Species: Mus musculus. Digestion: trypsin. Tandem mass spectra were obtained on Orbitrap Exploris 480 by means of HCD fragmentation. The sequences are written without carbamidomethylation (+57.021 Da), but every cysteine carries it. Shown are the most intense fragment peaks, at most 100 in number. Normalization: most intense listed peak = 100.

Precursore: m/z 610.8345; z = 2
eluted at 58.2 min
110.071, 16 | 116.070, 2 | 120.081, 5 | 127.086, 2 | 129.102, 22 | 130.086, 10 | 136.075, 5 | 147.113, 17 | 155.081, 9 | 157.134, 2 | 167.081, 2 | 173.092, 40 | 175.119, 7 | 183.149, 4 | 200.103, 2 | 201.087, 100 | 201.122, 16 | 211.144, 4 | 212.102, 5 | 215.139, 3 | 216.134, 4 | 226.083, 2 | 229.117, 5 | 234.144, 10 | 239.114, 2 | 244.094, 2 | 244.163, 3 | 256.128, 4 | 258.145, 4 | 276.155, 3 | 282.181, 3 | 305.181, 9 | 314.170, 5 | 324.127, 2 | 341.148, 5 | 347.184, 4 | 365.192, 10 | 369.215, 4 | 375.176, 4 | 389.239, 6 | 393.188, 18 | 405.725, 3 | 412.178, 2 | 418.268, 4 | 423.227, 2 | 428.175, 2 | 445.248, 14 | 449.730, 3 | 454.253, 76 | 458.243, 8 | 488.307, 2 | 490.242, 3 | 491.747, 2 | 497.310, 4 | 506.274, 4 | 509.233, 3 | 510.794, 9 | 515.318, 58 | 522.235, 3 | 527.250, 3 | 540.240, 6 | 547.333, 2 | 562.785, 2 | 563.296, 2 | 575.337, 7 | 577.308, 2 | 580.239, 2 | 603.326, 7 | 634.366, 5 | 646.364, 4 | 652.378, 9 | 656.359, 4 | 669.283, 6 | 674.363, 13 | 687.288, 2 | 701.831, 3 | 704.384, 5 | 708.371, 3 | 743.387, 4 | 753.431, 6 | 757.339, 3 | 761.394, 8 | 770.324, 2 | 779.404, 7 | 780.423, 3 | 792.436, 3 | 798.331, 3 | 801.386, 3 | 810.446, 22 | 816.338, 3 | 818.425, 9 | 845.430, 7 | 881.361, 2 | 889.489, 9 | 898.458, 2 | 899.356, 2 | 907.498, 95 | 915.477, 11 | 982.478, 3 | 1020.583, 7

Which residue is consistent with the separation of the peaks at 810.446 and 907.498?
Here the gap is 97.052, a match for proline (P) with its residue mass of 97.053.

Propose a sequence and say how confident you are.
AELPGTHPLASK
Probability: 99%

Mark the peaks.
110.071 Imm-H
127.086 int(PG-CO)
129.102 y1-H2O
130.086 y1-NH3
147.113 y1
155.081 int(PG)
173.092 a2
183.149 int(LP-CO)
201.087 b2
211.144 int(LP)
216.134 y2-H2O
234.144 y2
239.114 int(TH)
256.128 int(PGT)
282.181 int(PLA)
305.181 y3
314.170 b3
369.215 int(LPGT)
393.188 int(PGTH)
405.725 y8++
418.268 y4
445.248 y9-H2O++
454.253 y9++
490.242 int(PGTHP)
497.310 y5-H2O
510.794 y10++
515.318 y5
603.326 int(PGTHPL)
634.366 y6-H2O
652.378 y6
753.431 y7
792.436 y8-H2O
810.446 y8
889.489 y9-H2O
907.498 y9
1020.583 y10
Looks chimeric with: ENDKAEETPNESVLEK (3+, m/z 611.29): b2 244.094, y2 276.155, y3 389.239, y4 488.307, y5 575.337, y6 704.384, b7 816.338, y7 818.425, y8 915.477